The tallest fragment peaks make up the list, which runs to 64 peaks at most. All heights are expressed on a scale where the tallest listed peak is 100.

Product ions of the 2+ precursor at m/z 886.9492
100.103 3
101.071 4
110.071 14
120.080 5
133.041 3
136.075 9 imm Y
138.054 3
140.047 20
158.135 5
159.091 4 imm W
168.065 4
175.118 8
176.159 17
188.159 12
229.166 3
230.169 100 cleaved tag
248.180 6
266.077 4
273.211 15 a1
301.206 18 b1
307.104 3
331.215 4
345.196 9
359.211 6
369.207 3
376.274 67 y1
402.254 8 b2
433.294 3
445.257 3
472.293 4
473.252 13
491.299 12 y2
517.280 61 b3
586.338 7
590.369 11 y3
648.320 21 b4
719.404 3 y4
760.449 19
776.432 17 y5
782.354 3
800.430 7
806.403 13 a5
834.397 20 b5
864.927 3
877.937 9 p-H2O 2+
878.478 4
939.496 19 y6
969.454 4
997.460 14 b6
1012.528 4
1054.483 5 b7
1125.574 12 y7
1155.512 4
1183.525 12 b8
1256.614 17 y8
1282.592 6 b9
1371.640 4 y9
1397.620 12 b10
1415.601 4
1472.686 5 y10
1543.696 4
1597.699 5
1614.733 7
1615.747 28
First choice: [+229.1629]-ATDMWYGEVDK[+229.1629]
Match confidence: 0.99
Runners-up: none close
Precursor mass error: -1.0 ppm
Intensity explained: 66%
From protein: SCP domain-containing protein (NEMVEDRAFT_v1g65994, A7RHM8)
Order not fixed by the main ion series: none

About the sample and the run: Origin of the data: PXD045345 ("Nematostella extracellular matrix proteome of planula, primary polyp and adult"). organism=Nematostella vectensis. Sample details: material: decellularized mesoglea (extracellular matrix). Protease for the digest: trypsin. Instrument | Q Exactive.